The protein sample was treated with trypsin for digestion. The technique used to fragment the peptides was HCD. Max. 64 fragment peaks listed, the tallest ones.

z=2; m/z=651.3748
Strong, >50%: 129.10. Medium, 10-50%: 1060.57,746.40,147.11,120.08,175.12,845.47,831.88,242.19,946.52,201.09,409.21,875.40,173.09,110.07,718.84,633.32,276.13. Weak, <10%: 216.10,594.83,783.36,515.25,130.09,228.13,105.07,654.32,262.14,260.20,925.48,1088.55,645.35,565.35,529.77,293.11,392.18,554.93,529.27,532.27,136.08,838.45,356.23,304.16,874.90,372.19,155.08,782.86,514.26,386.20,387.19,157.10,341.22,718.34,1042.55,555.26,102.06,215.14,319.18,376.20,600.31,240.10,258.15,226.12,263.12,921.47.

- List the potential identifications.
  LKNTVTIQQEK (0.99)

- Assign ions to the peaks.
  102.06 (immonium E) | 129.10 (y1-18) | 130.09 (y1-17) | 147.11 (y1) | 242.19 (b2) | 258.15 (y2-18) | 356.23 (b3) | 386.20 (y3-18) | 387.19 (y3-17) | 514.26 (y4-18) | 515.25 (y4-17) | 532.27 (y4) | 594.83 (y10^2) | 645.35 (y5) | 746.40 (y6) | 845.47 (y7) | 946.52 (y8) | 1042.55 (y9-18) | 1060.57 (y9)

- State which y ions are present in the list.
  y1, y4, y5, y6, y7, y8, y9 and y10.

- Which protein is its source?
  Spindle assembly abnormal protein 6 homolog (SASS6, Q6UVJ0), residues 403 to 413.

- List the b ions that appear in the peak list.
  b2 and b3.